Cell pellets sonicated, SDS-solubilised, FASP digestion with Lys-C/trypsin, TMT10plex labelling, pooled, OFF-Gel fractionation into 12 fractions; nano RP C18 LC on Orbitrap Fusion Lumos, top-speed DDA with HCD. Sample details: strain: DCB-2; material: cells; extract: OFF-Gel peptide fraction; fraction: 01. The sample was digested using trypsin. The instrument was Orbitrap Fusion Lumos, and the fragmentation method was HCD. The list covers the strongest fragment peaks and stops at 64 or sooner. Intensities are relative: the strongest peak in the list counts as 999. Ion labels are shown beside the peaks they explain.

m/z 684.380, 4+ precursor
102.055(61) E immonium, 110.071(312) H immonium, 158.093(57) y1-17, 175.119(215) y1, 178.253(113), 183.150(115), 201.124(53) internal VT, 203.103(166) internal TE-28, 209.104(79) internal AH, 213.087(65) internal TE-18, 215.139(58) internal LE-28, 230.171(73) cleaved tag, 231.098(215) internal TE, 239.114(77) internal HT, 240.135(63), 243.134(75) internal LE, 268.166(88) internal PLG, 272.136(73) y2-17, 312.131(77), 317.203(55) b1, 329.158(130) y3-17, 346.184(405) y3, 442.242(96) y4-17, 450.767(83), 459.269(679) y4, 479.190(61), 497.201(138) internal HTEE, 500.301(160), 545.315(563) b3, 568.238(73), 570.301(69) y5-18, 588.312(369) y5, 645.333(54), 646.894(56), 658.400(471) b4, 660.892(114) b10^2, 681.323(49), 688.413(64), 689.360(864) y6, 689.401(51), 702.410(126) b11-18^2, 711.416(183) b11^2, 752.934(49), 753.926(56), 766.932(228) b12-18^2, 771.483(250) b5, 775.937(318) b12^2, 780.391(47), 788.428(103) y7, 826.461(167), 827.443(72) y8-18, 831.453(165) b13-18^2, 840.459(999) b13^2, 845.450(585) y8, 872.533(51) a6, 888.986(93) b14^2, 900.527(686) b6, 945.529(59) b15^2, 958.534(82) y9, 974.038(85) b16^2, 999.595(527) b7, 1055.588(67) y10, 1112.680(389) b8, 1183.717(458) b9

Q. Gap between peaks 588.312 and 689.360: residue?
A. The gap comes to 101.048. The residue that fits is threonine (T), residue mass 101.048.

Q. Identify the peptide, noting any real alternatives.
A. [TMT6plex]-SLDILEVLAHTEEPLGVTEIGNR (confidence 99%)

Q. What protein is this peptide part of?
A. Glycerol operon regulatory protein (Dhaf_4386, B8FVI9), residues 12 to 34.

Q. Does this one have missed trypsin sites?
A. No missed sites.

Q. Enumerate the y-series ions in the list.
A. y1, y3, y4, y5, y6, y7, y8, y9 and y10.